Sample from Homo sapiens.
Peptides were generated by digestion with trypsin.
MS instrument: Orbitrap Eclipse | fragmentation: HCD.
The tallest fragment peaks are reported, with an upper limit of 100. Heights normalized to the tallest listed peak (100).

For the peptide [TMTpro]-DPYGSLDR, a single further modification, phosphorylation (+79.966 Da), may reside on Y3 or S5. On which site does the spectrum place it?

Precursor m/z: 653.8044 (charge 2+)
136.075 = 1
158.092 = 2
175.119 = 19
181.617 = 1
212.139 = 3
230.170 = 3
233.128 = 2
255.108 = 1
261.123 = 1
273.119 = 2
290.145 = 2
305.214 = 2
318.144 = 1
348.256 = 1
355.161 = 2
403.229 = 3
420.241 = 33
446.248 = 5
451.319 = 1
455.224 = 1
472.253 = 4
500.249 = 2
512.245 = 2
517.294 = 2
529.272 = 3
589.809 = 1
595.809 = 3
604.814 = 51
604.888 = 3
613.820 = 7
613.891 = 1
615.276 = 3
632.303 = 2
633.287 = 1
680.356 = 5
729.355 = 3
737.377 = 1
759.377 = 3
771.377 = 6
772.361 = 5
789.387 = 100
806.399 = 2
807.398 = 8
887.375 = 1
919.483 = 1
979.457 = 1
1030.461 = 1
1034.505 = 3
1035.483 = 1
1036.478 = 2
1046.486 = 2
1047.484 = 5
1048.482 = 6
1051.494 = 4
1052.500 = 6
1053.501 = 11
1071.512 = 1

The answer is S5, corresponding to [TMTpro]-DPYGS[Phospho]LDR. Take b3 at 680.356 and b4 at 737.377: this evidence fits S5 and not Y3.

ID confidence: 99%
Identified fragments:
175.119  y1
290.145  y2
403.229  y3
420.241  b1
517.294  b2
680.356  b3
737.377  b4
158.092  y1-NH3
273.119  y2-NH3
472.253  y4-H3PO4
529.272  y5-H3PO4
789.387  y7-H3PO4
806.399  b5-H3PO4
919.483  b6-H3PO4
1034.505  b7-H3PO4
604.814  precursor-H3PO4++
233.128  internal-PY-CO
261.123  internal-PY
318.144  internal-PYG
136.075  Imm-Y
305.214  whole tag